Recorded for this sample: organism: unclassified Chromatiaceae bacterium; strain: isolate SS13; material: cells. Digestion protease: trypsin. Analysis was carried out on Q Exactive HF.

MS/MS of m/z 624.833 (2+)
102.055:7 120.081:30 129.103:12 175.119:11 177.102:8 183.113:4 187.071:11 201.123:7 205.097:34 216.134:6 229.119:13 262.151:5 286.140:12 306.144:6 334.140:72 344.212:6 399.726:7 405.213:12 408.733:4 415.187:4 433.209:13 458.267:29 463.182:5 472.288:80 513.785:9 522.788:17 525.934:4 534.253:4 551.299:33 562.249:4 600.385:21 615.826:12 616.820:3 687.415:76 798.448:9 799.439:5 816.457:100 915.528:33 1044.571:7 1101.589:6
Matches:
- FGEVESKPLSR, probability 99%
Measured neutral mass: 1247.651 Da
Annotation: 102.055 (immonium E), 120.081 (immonium F), 175.119 (y1), 177.102 (a2), 183.113 (internal LS-H2O), 187.071 (internal GE), 201.123 (internal LS), 205.097 (b2), 216.134 (internal SK), 229.119 (internal EV), 262.151 (y2), 286.140 (internal GEV), 306.144 (a3), 334.140 (b3), 344.212 (y6++), 399.726 (y7-H2O++), 405.213 (a4), 408.733 (y7++), 433.209 (b4), 458.267 (y8++), 472.288 (y4), 513.785 (y9-H2O++), 522.788 (y9++), 534.253 (a5), 551.299 (y10++), 562.249 (b5), 600.385 (y5), 615.826 (parent-H2O++), 687.415 (y6), 798.448 (y7-H2O), 799.439 (y7-NH3), 816.457 (y7), 915.528 (y8), 1044.571 (y9), 1101.589 (y10)